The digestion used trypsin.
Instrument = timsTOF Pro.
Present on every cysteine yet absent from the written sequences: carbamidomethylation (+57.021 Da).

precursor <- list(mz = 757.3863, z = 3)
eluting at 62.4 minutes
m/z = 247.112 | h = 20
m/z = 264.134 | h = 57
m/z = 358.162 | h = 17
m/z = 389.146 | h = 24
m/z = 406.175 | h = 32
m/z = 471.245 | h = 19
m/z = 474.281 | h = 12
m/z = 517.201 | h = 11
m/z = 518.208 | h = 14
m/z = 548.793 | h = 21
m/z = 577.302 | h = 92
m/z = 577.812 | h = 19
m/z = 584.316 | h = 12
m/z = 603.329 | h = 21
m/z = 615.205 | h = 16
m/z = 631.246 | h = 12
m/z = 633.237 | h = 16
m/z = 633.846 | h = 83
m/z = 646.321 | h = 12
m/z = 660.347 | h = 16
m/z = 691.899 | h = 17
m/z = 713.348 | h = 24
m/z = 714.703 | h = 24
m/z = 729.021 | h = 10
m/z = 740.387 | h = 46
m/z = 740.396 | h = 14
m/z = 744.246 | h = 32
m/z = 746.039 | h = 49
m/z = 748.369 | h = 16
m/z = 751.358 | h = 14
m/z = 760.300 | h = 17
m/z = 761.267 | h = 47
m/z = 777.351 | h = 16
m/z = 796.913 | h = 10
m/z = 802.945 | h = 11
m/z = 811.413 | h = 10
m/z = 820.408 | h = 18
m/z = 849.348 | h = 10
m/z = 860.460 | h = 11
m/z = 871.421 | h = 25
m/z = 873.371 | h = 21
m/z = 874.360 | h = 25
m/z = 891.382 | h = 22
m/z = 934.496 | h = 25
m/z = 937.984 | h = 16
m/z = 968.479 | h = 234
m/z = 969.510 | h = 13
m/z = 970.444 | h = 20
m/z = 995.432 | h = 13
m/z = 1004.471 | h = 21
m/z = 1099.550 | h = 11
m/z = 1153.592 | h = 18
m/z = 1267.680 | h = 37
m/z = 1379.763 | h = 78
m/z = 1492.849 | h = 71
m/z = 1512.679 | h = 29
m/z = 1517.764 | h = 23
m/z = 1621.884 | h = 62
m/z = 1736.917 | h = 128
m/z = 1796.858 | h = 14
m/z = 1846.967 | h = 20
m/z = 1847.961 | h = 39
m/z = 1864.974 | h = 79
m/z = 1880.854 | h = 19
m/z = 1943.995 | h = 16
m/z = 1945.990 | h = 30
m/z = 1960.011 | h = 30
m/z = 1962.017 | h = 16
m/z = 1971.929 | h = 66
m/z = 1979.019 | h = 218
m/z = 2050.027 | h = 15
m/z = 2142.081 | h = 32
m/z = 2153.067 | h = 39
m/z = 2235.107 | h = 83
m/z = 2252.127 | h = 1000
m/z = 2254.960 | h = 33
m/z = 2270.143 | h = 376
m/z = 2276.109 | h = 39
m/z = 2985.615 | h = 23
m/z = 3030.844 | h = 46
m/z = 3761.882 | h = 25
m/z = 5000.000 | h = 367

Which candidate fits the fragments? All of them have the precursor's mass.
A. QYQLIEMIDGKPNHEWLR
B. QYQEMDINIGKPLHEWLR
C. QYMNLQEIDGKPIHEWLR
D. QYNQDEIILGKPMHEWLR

D; QYNQDEIILGKPMHEWLR.

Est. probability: 0.99
Marked peaks: [(264.134, "a2+"), (358.162, "int DEI"), (389.146, "b3-NH3+"), (406.175, "b3+"), (471.245, "int DEII"), (474.281, "y3+"), (517.201, "b4-NH3+"), (548.793, "y8++"), (577.302, "y9++"), (603.329, "y4+"), (631.246, "b5-H2O+"), (633.846, "y10++"), (660.347, "y16+++"), (714.703, "y17+++"), (740.387, "y5+"), (760.300, "b6-H2O+"), (761.267, "b6-NH3+"), (802.945, "y13-NH3++"), (860.460, "y14-NH3++"), (871.421, "y6+"), (873.371, "b7-H2O+"), (874.360, "b7-NH3+"), (891.382, "b7+"), (968.479, "y7+"), (1004.471, "b8+"), (1099.550, "b9-H2O+"), (1153.592, "y9+"), (1379.763, "y11+"), (1492.849, "y12+"), (1621.884, "y13+"), (1736.917, "y14+"), (1796.858, "b15+"), (1846.967, "y15-H2O+"), (1847.961, "y15-NH3+"), (1864.974, "y15+"), (1962.017, "y16-NH3+"), (1979.019, "y16+"), (2142.081, "y17+"), (2270.143, "p+")]